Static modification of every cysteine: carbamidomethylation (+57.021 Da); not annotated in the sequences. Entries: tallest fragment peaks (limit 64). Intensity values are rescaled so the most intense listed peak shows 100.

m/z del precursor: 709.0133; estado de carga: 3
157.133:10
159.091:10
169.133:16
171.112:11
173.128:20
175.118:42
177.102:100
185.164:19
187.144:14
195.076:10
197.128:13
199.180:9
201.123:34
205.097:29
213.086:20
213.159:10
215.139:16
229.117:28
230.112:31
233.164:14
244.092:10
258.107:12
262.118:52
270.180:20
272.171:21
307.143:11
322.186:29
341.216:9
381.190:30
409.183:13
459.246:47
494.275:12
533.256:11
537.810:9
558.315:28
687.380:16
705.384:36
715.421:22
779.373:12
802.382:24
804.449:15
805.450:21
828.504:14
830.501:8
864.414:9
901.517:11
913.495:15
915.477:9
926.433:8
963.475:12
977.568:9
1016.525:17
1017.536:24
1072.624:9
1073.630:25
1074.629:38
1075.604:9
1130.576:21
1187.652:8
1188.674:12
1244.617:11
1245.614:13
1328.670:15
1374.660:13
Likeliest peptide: GFGFITQEN[+0.9840]GGPDVFVHFR - fair; or GFGFITQ[+0.9840]ENGGPDVFVHFR - speculative; or GFGFITQENGGPDVFVHFR with an M+1 precursor - speculative
Measured neutral mass: 2124.018 Da
Labelled peaks, taking the likeliest candidate:
- a2, 177.102
- b3, 262.118
- y3, 459.246
- y1, 175.118
- y5, 705.384
- a4, 381.190
- y2, 322.186
- b2, 205.097
- y4, 558.315
- y14 2+, 802.382
- y10, 1130.576
- y8, 1016.525
- y6, 804.449
- y11, 1245.614
- y12, 1374.660
- b4, 409.183

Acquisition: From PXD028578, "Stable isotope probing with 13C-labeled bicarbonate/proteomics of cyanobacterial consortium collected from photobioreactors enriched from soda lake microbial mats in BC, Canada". Stable isotope probing with 13C-bicarbonate combined with metaproteomics was used to follow carbon transfer from the cyanobacterium Candidatus Phormidium alkaliphilum to heterotrophic members of an alkaliphilic soda-lake consortium. Cultures from a stirred photobioreactor received 2% 13C bicarbonate under a 16:8 h light:dark cycle. Samples were taken initially and at the end of each day and night over two days. Conditions of this sample: organism: cyanobacterial consortium (Candidatus Phormidium alkaliphilum with heterotrophic bacteria); material: cell pellet; treatment: 13C-bicarbonate (2% 13C); setting: stirred photobioreactor, 16:8 h light:dark. Protease: trypsin. Recorded with HCD fragmentation (instrument: Q Exactive).